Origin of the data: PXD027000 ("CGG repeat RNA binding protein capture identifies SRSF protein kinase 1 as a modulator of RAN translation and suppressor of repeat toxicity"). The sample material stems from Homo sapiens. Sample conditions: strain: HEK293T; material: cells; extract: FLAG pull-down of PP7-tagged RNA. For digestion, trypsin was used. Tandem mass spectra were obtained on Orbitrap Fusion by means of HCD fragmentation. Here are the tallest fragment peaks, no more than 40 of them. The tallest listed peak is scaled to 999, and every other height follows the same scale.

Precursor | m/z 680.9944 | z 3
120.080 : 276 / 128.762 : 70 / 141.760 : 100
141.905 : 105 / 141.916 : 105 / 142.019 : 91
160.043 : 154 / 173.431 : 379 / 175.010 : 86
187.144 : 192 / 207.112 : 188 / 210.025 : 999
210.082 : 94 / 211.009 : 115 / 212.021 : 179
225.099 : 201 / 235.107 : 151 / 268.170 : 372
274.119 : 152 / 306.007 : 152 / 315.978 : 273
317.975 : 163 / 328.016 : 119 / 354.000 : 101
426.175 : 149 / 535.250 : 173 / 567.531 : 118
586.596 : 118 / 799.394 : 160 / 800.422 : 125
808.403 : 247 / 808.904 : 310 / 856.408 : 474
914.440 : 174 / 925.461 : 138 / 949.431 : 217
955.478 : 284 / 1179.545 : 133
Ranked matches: {"HSSNPPLESHVGWVMDSR[Label:13C(6)]": "90%"}
Monoisotopic mass: 2039.9579 Da
Explained intensity: 33%
Bonds covered: 8 of 17
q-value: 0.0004
From protein: La-related protein 1 (LARP1, Q6PKG0)
Location: 822-839
Order not shown by the fragments: H1-S2, S3-N4, P5-E8, W13-D16, S17-R18
Peak labels:
| m/z | ion |
|---|---|
| 225.099 | b2 |
| 268.170 | y2 |
| 426.175 | b4 |
| 799.394 | y6 |
| 808.403 | y14^2 |
| 808.904 | y14^2 13C |
| 856.408 | y7 |
| 949.431 | b9 |
| 955.478 | y8 |
| 1179.545 | y10 |